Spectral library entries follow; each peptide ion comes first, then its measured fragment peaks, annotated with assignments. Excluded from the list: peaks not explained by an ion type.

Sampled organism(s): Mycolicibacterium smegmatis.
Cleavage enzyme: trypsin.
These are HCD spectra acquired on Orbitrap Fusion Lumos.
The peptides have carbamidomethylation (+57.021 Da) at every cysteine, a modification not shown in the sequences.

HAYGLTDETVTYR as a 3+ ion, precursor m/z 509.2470
173.127 10 int. TV-CO
175.118 25 y1+
181.108 6 a2+
199.070 8 int. TD-H2O
201.122 6 int. TV
209.102 32 b2+
217.081 17 int. TD
245.076 13 int. DE
313.157 10 b6-H2O++
338.181 18 y2+
354.155 11 b3-H2O+
370.670 6 b7-H2O++
372.165 7 b3+
429.186 37 b4+
439.228 100 y3+
514.275 20 a5+
538.296 76 y4+
542.270 62 b5+
625.306 16 b6-H2O+
639.343 66 y5+
643.317 15 b6+
750.376 17 y6-H2O+
758.344 34 b7+
768.386 22 y6+
865.401 12 y7-H2O+
883.410 19 y7+
887.386 12 b8+
970.422 14 b9-H2O+
988.428 4 b9+
Certainty: 99%